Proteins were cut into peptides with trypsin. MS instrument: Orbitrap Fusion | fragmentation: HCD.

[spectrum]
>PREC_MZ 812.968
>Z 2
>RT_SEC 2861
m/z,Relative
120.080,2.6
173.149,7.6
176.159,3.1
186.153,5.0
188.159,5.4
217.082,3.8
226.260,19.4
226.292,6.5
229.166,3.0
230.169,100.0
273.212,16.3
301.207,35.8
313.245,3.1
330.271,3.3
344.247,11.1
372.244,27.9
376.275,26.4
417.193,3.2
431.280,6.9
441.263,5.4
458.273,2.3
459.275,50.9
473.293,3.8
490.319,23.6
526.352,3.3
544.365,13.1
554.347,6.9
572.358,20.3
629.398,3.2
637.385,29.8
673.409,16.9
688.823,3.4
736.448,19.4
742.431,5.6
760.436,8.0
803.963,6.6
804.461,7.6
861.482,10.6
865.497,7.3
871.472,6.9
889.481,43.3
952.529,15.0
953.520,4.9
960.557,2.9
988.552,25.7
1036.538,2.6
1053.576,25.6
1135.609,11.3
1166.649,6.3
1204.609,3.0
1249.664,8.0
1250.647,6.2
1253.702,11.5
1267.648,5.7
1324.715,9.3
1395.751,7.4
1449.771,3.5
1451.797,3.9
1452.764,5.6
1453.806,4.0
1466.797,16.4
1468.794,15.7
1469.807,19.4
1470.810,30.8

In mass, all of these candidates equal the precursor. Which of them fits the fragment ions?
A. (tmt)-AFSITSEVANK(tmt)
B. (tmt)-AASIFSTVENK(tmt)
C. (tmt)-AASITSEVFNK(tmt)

C
b and y ions matched to peaks: 6 for A, 12 for B and 20 for C.

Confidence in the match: 99%
Identified fragments:
mz,ion
376.28,y1
490.32,y2
637.39,y3
736.45,y4
865.50,y5
952.53,y6
1053.58,y7
1166.65,y8
1253.70,y9
1324.72,y10
301.21,b1
372.24,b2
459.28,b3
572.36,b4
673.41,b5
760.44,b6
889.48,b7
988.55,b8
1135.61,b9
1249.66,b10
473.29,y2-NH3
1036.54,y7-NH3
441.26,b3-H2O
554.35,b4-H2O
742.43,b6-H2O
871.47,b7-H2O
273.21,a1
344.25,a2
431.28,a3
544.37,a4
861.48,a7
960.56,a8
803.96,parent-H2O²⁺
804.46,parent-NH3²⁺
217.08,int. SE
120.08,F immonium
230.17,cleaved tag